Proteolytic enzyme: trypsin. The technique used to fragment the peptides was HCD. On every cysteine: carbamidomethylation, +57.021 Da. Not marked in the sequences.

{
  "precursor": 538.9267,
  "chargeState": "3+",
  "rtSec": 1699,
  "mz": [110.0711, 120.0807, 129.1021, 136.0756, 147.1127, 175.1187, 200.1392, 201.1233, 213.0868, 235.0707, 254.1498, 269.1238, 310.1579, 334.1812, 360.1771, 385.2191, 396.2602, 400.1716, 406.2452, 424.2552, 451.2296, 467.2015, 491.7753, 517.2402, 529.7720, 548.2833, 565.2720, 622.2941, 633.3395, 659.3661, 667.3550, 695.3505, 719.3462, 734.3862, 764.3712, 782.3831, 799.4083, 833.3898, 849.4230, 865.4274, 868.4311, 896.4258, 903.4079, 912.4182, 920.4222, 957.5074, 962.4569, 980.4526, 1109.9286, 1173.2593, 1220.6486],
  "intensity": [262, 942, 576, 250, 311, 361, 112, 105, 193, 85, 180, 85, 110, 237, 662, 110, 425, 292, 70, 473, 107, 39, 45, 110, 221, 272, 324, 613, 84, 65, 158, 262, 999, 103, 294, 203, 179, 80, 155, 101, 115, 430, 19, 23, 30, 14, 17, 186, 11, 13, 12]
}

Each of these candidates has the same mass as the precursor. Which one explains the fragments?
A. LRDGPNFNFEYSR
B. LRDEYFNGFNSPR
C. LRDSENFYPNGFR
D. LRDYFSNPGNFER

Choose D, LRDYFSNPGNFER.

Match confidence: 99%
Matched peaks: 175.1187 is y1, 451.2296 is y3, 565.2720 is y4, 622.2941 is y5, 719.3462 is y6, 360.1771 is y6^2, 833.3898 is y7, 920.4222 is y8, 385.2191 is b3, 548.2833 is b4, 695.3505 is b5, 782.3831 is b6, 896.4258 is b7, 764.3712 is b6-H2O, 517.2402 is b9-NH3^2, 667.3550 is a5, 868.4311 is a7, 269.1238 is int(NPG), 120.0807 is F immonium, 136.0756 is Y immonium